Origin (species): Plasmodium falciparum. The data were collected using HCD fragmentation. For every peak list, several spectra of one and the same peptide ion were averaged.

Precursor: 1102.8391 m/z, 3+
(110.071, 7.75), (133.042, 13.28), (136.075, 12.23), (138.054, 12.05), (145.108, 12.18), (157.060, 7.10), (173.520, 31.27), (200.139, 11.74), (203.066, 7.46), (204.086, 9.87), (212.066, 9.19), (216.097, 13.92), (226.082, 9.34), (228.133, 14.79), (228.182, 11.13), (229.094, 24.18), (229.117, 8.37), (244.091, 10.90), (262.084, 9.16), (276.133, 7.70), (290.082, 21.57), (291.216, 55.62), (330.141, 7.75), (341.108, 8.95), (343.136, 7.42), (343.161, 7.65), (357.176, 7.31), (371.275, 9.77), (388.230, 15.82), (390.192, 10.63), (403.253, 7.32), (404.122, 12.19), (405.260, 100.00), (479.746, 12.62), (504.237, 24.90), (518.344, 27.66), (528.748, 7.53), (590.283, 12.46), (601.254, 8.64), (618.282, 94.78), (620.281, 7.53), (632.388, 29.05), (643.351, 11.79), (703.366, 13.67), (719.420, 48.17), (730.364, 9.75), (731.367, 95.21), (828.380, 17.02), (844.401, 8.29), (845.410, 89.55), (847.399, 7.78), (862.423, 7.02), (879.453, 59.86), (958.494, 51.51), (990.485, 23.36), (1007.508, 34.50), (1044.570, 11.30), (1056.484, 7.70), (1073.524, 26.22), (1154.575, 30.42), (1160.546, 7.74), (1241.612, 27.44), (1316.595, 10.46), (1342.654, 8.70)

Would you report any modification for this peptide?
Yes, an iTRAQ 4-plex tag on the N-terminus, carbamidomethylation on C13, carbamidomethylation on C21 and an iTRAQ 4-plex tag on K26.

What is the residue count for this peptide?
It has 26 residues.

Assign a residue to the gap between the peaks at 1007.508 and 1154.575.
The residue matching the gap of 147.067 is phenylalanine (F), residue mass 147.068.

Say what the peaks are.
  133.042 Imm-C(cam)
  145.108 whole tag
  200.139 int(NI-CO)
  203.066 int(DS)
  216.097 int(NT)
  226.082 int(EN-H2O)
  228.133 int(NI)
  229.094 int(NN)
  229.117 int(ID)
  244.091 int(EN)
  262.084 int(C[Carbamidomethyl]E-CO)
  276.133 int(FQ)
  290.082 int(C[Carbamidomethyl]E)
  291.216 y1
  330.141 int(NNT)
  343.136 int(NNN)
  343.161 int(NID)
  388.230 y2-NH3
  390.192 b2
  404.122 int(C[Carbamidomethyl]EN)
  405.260 y2
  504.237 b3
  518.344 y3
  590.283 a4
  601.254 b4-NH3
  618.282 b4
  632.388 y4
  703.366 a5
  719.420 y5
  731.367 b5
  828.380 b6-NH3
  845.410 b6
  862.423 y6-NH3
  879.453 y6
  958.494 b7
  990.485 y7-NH3
  1007.508 y7
  1073.524 b8
  1154.575 y8
  1160.546 b9
  1241.612 y9
  1342.654 y10

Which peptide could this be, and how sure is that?
[iTRAQ4plex]-MNNNINIDSSSLC[Carbamidomethyl]ENNTSFQC[Carbamidomethyl]SNINK[iTRAQ4plex] [0.99]

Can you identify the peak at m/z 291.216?
Peak m/z 291.216 -> y1: the last residue (K), charge 1+.

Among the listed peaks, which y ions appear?
y1, y2, y3, y4, y5, y6, y7, y8, y9 and y10.

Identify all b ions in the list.
b2, b3, b4, b5, b6, b7, b8 and b9.